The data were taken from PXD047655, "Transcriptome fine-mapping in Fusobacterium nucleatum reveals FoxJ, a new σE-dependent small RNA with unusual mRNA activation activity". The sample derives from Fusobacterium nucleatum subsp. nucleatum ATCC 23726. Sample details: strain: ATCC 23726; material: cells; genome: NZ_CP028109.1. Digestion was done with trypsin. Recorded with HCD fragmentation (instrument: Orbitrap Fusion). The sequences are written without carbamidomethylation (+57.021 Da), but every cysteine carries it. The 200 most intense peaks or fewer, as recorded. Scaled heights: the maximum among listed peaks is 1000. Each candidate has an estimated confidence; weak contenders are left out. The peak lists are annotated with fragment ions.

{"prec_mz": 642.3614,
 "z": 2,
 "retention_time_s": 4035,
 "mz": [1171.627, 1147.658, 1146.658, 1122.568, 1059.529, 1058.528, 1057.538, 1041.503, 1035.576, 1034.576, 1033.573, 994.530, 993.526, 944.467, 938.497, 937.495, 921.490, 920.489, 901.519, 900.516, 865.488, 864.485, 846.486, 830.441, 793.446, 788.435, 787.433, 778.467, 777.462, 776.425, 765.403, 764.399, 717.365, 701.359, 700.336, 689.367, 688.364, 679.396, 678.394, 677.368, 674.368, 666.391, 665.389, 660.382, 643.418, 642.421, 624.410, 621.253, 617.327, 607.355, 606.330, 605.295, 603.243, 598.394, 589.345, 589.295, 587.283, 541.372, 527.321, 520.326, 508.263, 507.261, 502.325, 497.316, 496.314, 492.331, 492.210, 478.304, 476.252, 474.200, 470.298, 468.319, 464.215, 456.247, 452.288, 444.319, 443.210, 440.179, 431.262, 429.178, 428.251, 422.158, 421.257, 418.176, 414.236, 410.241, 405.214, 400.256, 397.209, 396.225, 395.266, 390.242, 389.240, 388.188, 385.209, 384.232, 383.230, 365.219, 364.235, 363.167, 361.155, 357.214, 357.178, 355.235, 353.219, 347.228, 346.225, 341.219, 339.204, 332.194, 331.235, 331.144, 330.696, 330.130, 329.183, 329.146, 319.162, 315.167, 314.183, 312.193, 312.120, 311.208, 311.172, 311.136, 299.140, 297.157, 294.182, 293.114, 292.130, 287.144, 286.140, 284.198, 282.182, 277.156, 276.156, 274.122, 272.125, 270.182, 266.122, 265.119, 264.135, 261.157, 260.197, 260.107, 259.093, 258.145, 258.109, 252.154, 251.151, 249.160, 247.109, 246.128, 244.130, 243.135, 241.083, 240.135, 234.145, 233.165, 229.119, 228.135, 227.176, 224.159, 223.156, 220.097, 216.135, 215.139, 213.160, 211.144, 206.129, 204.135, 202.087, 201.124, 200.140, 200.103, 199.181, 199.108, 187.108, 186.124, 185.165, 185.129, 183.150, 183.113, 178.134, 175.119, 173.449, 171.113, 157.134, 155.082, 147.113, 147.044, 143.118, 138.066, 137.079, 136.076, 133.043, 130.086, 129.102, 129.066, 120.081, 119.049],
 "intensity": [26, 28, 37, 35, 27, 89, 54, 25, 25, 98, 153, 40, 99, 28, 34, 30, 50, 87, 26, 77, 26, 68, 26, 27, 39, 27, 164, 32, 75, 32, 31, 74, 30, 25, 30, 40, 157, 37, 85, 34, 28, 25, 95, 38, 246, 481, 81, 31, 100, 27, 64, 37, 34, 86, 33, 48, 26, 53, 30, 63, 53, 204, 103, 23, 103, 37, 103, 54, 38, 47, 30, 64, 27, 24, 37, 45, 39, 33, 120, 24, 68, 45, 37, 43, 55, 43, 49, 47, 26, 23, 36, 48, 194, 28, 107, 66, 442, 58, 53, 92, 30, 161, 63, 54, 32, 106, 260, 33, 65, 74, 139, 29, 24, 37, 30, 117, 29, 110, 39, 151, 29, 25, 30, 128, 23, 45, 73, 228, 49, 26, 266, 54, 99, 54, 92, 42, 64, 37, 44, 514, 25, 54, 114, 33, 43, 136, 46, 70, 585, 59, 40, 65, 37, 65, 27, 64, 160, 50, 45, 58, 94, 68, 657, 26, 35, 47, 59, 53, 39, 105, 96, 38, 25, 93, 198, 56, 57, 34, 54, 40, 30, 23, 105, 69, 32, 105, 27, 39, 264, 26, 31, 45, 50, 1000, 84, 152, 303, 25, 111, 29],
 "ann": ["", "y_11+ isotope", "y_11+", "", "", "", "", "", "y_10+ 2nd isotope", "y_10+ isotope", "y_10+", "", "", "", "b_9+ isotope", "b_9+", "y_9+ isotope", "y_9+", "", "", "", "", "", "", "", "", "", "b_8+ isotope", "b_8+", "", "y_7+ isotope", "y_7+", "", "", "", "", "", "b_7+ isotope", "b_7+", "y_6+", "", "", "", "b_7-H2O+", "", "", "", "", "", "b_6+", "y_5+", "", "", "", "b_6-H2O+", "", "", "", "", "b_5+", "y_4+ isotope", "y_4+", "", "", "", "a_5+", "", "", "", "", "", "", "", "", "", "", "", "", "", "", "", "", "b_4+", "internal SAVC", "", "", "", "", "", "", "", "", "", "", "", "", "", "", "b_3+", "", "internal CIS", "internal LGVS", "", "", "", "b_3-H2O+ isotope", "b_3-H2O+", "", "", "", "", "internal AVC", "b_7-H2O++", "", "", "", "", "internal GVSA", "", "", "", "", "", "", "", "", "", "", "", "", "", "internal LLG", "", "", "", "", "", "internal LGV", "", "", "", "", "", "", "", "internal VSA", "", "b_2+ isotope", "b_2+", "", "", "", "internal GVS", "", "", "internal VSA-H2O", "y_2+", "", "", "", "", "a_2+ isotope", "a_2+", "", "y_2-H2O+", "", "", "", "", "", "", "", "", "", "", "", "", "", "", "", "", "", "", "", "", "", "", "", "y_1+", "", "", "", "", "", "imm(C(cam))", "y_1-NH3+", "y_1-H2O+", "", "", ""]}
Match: HLLGVSAVCISK
Conf.: 99%
Formula: C56H98N16O16S | Precursor error: +1.2 ppm | Species: Fusobacterium nucleatum | Observed mass: 1282.708 Da | Residues the ladder does not order: none
Probably co-isolated: YEEAQYILEK, 2+, precursor 643.32. Ions: y_2+ 276.16, b_2+ 293.11, y_3+ 389.24, b_3+ 422.16, y_4+ 502.33, b_5+ 621.25, y_5+ 665.39, y_6+ 793.45, y_7+ 864.49, y_8+ 993.53, y_9+ 1122.57